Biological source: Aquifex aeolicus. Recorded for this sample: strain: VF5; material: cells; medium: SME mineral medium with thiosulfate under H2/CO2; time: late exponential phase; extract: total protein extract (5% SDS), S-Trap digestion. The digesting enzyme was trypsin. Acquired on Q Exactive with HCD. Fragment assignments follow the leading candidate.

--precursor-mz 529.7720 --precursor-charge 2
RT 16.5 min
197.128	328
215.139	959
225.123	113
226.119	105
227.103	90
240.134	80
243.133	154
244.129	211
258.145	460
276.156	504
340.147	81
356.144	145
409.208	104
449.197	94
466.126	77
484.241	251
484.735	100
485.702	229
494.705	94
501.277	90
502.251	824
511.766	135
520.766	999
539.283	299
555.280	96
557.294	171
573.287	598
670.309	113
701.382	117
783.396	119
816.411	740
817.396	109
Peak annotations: 276.156 [y2]; 502.251 [y4]; 573.287 [y5]; 701.382 [y6]; 816.411 [y7]; 243.133 [b2]; 557.294 [b5]; 783.396 [b7]; 258.145 [y2-H2O]; 484.241 [y4-H2O]; 555.280 [y5-H2O]; 225.123 [b2-H2O]; 340.147 [b3-H2O]; 539.283 [b5-H2O]; 215.139 [a2]; 520.766 [p-H2O(2+)]; 227.103 [int PE]; 244.129 [int DK]; 356.144 [int PEE]
Possible peptides: {"EIDKAPEEK": "99%"}
Chemical formula: C45H75N11O18
Precursor mass error: +0.3 ppm
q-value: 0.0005
Protein match: Elongation factor Tu (tufA, O66429)
Species: Aquifex aeolicus
Measured neutral mass: 1057.529 Da
Residues whose order the peaks leave open: E1-I2, P6-E7, E8-K9